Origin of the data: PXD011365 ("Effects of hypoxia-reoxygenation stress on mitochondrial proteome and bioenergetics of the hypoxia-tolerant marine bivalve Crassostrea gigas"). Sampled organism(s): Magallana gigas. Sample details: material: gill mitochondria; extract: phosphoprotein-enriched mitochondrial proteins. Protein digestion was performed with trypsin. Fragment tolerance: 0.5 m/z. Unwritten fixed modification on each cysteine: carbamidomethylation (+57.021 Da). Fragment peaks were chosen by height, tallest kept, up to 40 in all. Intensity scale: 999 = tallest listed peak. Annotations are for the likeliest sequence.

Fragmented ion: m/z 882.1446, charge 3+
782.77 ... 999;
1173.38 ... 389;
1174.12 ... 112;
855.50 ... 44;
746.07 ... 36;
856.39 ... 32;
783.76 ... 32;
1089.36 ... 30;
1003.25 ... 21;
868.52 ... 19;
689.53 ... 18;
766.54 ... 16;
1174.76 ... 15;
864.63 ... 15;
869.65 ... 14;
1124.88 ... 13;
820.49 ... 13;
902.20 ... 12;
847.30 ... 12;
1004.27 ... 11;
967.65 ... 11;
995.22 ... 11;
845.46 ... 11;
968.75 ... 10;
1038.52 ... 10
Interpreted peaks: y22^3 = 782.77 | y8 = 855.50 | y18^2 = 1003.25 | y20^2 = 1089.36 | y22^2 = 1173.38
ID: WLPAGDAMLQMIVIHLPSPVTAQR
Assignment confidence: 0.90
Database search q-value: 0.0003; Observed mass: 2643.412 Da; Order taken from the database: W1-L2, P3-A4, G5-D6, A7-L16, P17-R24